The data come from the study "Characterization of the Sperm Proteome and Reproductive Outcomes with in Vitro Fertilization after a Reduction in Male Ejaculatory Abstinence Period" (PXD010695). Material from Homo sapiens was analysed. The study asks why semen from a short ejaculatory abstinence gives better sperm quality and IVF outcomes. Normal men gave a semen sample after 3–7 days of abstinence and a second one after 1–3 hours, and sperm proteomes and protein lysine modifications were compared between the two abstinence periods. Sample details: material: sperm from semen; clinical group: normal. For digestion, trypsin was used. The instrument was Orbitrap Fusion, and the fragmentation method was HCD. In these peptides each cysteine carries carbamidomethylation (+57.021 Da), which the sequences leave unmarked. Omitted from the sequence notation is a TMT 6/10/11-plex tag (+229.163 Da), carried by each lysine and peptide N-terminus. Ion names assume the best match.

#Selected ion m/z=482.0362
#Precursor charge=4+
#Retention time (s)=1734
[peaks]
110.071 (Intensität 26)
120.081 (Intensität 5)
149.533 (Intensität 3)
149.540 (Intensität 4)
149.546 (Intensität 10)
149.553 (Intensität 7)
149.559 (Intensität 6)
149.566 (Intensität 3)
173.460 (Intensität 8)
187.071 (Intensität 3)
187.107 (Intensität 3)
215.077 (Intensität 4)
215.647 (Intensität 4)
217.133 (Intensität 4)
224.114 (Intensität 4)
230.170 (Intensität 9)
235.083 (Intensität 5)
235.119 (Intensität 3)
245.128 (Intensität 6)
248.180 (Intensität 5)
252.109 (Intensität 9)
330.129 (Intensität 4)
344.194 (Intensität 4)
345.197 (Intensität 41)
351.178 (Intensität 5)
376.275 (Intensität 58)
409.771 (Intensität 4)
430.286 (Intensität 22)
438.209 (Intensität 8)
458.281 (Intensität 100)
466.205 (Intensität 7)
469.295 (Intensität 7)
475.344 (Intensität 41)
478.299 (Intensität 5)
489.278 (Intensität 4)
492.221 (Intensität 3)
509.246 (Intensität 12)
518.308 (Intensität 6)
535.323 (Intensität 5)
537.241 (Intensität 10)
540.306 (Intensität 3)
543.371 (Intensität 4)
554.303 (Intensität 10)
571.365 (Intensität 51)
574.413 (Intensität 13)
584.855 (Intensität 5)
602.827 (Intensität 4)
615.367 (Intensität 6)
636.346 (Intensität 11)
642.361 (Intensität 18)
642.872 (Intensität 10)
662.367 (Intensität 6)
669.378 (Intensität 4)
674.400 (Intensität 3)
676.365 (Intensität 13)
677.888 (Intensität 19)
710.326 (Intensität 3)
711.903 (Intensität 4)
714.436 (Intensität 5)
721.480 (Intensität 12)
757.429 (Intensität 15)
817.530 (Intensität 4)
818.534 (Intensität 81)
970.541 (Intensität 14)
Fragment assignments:
H immonium: 110.071
F immonium: 120.081
int AD: 187.071
int PF-CO: 217.133
int NH-CO: 224.114
intact tag: 230.170
int HP: 235.119
int PF: 245.128
int NH: 252.109
int PFV: 344.194
b1: 345.197
int VNH: 351.178
y1: 376.275
y5 2+: 409.771
a2: 430.286
b2: 458.281
int DVNH: 466.205
y2: 475.344
y6 2+: 478.299
y7 2+: 535.323
a3: 543.371
b8 2+: 554.303
b3: 571.365
y3: 574.413
y8 2+: 584.855
b9 2+: 602.827
y10-NH3 2+: 669.378
b10 2+: 676.365
y10 2+: 677.888
y4: 721.480
b5: 757.429
y5: 818.534
b7: 970.541
Match: DILADVNHPFVVK (confident)
Mods: only the fixed ones | Calculated monoisotopic mass: 1924.1188 Da | Matched intensity: 76% | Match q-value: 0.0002 | Protein match: Ribosomal protein S6 kinase alpha-1 (RPS6KA1, Q15418) | Location: 114-126 | Precursor neutral mass: 1924.116 Da